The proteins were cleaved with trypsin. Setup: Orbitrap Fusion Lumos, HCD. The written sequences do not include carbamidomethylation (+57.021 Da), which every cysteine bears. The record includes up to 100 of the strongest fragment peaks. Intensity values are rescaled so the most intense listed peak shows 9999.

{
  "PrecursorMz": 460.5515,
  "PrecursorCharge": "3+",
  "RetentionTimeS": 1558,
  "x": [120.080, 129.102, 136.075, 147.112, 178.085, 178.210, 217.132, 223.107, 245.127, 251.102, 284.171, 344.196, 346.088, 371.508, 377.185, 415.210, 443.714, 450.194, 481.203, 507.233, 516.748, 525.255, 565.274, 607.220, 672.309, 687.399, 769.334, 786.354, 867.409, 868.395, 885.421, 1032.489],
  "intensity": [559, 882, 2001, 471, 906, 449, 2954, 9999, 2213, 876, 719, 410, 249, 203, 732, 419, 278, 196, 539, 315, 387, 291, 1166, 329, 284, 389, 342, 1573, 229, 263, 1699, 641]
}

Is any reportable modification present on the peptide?
The answer is no.

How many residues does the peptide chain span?
It has 11 residues.

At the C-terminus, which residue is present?
K (lysine).

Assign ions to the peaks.
120.08 [immonium F]; 129.10 [y1-H2O]; 136.08 [immonium Y]; 147.11 [y1]; 217.13 [int. PF-CO]; 223.11 [a2]; 245.13 [int. PF]; 251.10 [b2]; 284.17 [y2]; 344.20 [int. PFV]; 377.19 [y9³⁺]; 415.21 [y3]; 516.75 [y8²⁺]; 525.26 [y4-H2O]; 565.27 [y9²⁺]; 672.31 [y5]; 769.33 [y6-NH3]; 786.35 [y6]; 867.41 [y7-H2O]; 868.40 [y7-NH3]; 885.42 [y7]; 1032.49 [y8]

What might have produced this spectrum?
SYPFVNEQMHK [secure, 99%]